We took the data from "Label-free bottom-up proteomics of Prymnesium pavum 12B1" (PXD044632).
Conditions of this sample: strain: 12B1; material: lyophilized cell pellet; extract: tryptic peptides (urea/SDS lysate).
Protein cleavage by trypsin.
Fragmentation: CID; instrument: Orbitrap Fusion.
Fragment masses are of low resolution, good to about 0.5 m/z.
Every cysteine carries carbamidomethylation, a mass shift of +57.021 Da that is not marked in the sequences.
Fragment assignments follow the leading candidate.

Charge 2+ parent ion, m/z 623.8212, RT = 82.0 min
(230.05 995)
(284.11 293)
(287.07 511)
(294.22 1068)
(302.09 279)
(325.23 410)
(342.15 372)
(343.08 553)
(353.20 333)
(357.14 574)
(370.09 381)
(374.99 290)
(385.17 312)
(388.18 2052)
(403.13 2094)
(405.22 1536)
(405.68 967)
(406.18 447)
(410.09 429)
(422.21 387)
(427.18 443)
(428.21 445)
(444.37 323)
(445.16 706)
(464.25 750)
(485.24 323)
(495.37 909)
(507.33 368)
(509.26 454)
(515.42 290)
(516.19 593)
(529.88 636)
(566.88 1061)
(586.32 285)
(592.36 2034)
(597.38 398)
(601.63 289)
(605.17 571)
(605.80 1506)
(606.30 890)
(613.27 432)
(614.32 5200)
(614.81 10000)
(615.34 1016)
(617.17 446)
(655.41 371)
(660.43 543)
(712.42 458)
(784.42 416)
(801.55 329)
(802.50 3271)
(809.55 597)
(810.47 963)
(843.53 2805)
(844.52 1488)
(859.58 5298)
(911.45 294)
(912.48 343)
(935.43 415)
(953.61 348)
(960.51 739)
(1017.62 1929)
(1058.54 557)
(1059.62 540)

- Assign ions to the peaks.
  294.22 → y2
464.25 → y4
592.36 → y6
353.20 → y7++
802.50 → y8
859.58 → y9
960.51 → y10
1017.62 → y11
509.26 → y11++
566.88 → y12++
230.05 → b2
287.07 → b3
388.18 → b4
445.16 → b5
655.41 → b7
712.42 → b8
953.61 → b11
370.09 → b4-H2O
427.18 → b5-H2O
428.21 → b5-NH3
935.43 → b11-H2O
614.81 → parent-H2O++

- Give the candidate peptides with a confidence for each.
  NDGTGPLGAGIFK
Confidence: 0.99

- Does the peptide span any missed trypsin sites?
  None present.